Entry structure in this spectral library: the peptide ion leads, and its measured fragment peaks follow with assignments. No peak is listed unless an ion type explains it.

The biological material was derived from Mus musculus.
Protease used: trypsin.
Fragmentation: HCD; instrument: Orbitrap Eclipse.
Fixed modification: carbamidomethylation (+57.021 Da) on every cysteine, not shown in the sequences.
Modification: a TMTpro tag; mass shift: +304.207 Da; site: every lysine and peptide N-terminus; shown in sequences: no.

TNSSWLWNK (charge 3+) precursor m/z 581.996
159.092/1000 <W immonium>, 272.176/43 <int. WL-CO>, 300.171/31 <int. WL>, 305.215/100 <intact tag>, 367.712/94 <y3-NH3(2+)>,
406.263/65 <b1>, 451.320/358 <y1>, 520.305/101 <b2>, 547.352/16 <y2-H2O>, 548.337/89 <y2-NH3>,
565.363/705 <y2>, 579.343/39 <a3>, 589.327/54 <b3-H2O>, 590.310/40 <b3-NH3>, 607.338/191 <b3>,
666.375/104 <a4>, 676.359/397 <b4-H2O>, 694.370/714 <b4>, 734.416/74 <y3-NH3>, 751.443/479 <y3>,
852.454/280 <a5>, 862.438/157 <b5-H2O>, 864.528/62 <y4>, 880.449/517 <b5>, 965.537/55 <a6>,
993.532/251 <b6>
How sure: near certain